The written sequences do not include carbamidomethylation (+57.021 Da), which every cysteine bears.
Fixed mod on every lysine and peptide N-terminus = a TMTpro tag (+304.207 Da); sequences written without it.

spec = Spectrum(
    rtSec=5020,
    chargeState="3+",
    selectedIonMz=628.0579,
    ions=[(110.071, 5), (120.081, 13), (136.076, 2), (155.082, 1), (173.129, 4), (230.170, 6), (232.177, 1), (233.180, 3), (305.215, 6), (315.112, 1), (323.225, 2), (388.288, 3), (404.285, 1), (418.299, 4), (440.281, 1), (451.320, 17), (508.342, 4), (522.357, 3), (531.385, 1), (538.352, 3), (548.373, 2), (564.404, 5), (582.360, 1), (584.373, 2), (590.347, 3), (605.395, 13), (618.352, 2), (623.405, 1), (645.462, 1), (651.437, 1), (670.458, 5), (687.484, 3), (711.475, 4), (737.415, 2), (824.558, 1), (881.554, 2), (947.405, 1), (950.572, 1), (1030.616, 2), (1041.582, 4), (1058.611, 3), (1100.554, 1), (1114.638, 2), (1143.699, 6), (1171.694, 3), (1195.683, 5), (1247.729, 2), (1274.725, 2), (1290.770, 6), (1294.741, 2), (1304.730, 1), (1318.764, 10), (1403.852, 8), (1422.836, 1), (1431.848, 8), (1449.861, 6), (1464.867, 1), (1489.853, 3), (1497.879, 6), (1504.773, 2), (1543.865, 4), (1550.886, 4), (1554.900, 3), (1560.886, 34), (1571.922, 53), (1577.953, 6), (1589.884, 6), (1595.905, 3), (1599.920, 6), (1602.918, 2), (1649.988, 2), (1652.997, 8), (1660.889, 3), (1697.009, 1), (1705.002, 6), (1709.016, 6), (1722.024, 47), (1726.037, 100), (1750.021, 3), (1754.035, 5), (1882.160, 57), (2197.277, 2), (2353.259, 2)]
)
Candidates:
- ILRPGGCLFLK	99%
Mods: only the fixed ones
Elemental formula: C75[13C]14H150N18[15N]4O19S
Precursor mass error: -0.0 ppm
Cleavages seen: 7 of 10
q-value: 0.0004
From protein: Anamorsin (Ciapin1, Q5XID1)
Position in protein: 86-96
Taxon: Rattus norvegicus
Measured neutral mass: 1881.152 Da
Order taken from the database: P4-C7
Peak annotations: 120.081: immonium F, 305.215: cleaved tag, 418.299: b1+, 451.320: y1+, 531.385: b2+, 564.404: y2+, 670.458: b3-NH3+, 687.484: b3+, 711.475: y3+, 824.558: y4+, 881.554: b6-NH3+, 1030.616: a7+, 1041.582: b7-NH3+, 1058.611: b7+, 1143.699: a8+, 1171.694: b8+, 1195.683: y8+, 1290.770: a9+, 1318.764: b9+, 1403.852: a10+, 1431.848: b10+, 1464.867: y10+, 1882.160: prec+

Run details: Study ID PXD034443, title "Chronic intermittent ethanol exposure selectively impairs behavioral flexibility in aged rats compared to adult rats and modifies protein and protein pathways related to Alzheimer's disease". Origin (species): Rattus norvegicus. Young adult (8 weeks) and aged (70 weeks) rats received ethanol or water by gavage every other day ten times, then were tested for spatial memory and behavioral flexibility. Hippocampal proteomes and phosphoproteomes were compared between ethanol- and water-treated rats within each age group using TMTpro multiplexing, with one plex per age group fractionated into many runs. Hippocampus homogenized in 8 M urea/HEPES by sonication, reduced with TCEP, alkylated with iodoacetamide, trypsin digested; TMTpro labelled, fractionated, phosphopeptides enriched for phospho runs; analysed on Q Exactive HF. Sample details: material: hippocampus; time: young adult (8 weeks old at start); tmt mix: ethanol gavage and water gavage rats; fraction: 7. Protein digestion was performed with trypsin. Acquisition instrument: Q Exactive HF.